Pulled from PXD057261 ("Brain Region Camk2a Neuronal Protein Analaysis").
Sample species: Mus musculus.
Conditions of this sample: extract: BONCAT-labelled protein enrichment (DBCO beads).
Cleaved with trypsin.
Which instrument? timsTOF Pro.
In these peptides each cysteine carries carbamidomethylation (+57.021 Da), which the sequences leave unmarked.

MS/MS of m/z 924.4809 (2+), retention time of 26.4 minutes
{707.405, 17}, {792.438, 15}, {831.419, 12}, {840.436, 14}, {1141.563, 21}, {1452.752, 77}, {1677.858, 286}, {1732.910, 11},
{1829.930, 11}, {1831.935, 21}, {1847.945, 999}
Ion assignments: {"792.438": "y7", "1141.563": "y10", "1452.752": "y13", "1677.858": "y15", "707.405": "b7"}
Ranking: {"GLPQPTISFDGIYANVR": "90%"}
Modifications: none
Elemental formula: C84H130N22O25
Monoisotopic mass: 1846.9577 Da
Precursor mass error: -5.7 ppm
Bonds covered: 4 of 16
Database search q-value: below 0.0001
Protein match: Ataxin-2 (Atxn2, O70305)
Taxon: Mus musculus
Observed mass: 1846.947 Da
Order not fixed by the main ion series: G1-L2, P3-Q4, P5-I7, S8-D10, G11-R17